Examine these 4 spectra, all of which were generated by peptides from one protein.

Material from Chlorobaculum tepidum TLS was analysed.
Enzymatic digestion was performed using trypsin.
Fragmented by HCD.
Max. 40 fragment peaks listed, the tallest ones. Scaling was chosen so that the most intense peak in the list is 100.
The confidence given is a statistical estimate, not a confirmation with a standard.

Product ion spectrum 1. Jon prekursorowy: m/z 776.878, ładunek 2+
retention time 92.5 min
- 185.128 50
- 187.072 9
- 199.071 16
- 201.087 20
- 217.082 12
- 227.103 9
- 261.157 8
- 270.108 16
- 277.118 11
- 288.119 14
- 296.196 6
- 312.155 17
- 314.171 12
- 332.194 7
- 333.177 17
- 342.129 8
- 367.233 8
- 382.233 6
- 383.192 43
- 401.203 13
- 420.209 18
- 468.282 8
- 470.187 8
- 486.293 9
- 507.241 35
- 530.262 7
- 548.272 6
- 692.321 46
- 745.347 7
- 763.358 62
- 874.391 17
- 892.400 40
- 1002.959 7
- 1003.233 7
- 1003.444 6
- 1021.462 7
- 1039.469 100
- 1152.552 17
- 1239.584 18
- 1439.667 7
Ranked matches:
1. LAESIFEAGQSSGEK	confident
Fragment ions: b2 at 185.13 | internal GE at 187.07 | internal ES-H2O at 199.07 | internal AE at 201.09 | internal ES at 217.08 | internal AES-H2O at 270.11 | internal FE at 277.12 | internal AES at 288.12 | b3 at 314.17 | y3 at 333.18 | b4-H2O at 383.19 | b4 at 401.20 | y4 at 420.21 | y5 at 507.24 | y7 at 692.32 | y8-H2O at 745.35 | y8 at 763.36 | y9-H2O at 874.39 | y9 at 892.40 | y10-H2O at 1021.46 | y10 at 1039.47 | y11 at 1152.55 | y12 at 1239.58 | y14 at 1439.67

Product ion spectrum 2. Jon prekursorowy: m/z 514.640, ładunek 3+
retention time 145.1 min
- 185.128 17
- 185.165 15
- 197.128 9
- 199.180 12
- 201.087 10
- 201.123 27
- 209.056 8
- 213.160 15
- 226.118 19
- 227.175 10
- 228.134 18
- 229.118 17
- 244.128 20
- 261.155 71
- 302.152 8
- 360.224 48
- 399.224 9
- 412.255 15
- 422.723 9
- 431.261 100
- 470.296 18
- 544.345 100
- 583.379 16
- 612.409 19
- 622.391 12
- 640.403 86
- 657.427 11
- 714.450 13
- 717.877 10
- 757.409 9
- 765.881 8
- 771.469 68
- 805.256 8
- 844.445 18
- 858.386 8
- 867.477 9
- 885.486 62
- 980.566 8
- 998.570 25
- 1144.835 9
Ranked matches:
1. KIVELGMGGLLAVNK	confident
Fragment ions: internal LA at 185.13 | internal IV-CO at 185.17 | internal LL-CO at 199.18 | internal VE-CO at 201.12 | internal IV at 213.16 | internal LL at 227.18 | internal GGL at 228.13 | internal VE at 229.12 | y2-NH3 at 244.13 | y2 at 261.16 | internal LGM at 302.15 | y3 at 360.22 | internal VELG at 399.22 | y4 at 431.26 | b4 at 470.30 | y5 at 544.35 | b5 at 583.38 | a6 at 612.41 | b6-H2O at 622.39 | b6 at 640.40 | y6 at 657.43 | y7 at 714.45 | y8 at 771.47 | b9-H2O at 867.48 | b9 at 885.49 | b10-H2O at 980.57 | b10 at 998.57

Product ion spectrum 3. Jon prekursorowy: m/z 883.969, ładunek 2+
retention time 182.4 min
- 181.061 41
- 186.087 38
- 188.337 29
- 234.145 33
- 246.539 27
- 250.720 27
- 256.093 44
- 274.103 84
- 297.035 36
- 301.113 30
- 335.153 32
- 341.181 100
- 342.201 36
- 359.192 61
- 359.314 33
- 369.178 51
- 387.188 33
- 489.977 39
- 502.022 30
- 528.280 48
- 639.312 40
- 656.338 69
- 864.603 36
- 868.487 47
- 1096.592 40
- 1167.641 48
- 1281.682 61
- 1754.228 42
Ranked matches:
1. ESGLVNADILVQFFSK	confident
Fragment ions: internal NA at 186.09 | y2 at 234.15 | b3-H2O at 256.09 | b3 at 274.10 | internal NAD at 301.11 | internal DIL at 342.20 | a4 at 359.19 | b4-H2O at 369.18 | b4 at 387.19 | y4 at 528.28 | y5-NH3 at 639.31 | y5 at 656.34 | y7 at 868.49 | y9 at 1096.59 | y10 at 1167.64 | y11 at 1281.68

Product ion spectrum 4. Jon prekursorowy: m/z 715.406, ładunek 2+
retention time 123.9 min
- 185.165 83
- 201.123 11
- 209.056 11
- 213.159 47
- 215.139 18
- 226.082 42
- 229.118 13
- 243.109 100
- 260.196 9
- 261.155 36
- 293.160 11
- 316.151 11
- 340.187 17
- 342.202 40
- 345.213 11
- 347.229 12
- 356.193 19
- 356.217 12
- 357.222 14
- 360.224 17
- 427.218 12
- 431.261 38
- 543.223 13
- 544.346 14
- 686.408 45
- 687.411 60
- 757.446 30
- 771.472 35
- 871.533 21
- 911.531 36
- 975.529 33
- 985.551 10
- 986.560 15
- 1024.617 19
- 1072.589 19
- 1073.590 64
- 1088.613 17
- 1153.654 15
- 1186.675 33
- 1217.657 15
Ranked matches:
1. IVELGM(ox)GGLLAVNK	confident
Fragment ions: a2 at 185.17 | b2 at 213.16 | y2 at 261.16 | b3 at 342.20 | y3 at 360.22 | y4 at 431.26 | y5 at 544.35 | y8 at 771.47 | y10-CH4SO at 911.53 | y10 at 975.53 | y11-CH4SO at 1024.62 | y11 at 1088.61 | y12-CH4SO at 1153.65 | y12 at 1217.66
Likely co-fragmented peptide: NQISDIAPLESLK [z=2] - b2 at 243.11 | y2 at 260.20 | y3 at 347.23 | b3 at 356.19 | y6 at 686.41 | y7 at 757.45 | y9 at 985.55 | y10 at 1072.59

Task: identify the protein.
Probable cytosol aminopeptidase (pepA, Q8KD74).

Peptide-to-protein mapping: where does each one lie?
ESGLVNADILVQFFSK (9-24), KIVELGMGGLLAVNK (230-244), IVELGMGGLLAVNK (231-244), LAESIFEAGQSSGEK (405-419).

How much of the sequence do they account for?
The protein has 504 residues and they cover 46 of them (9%).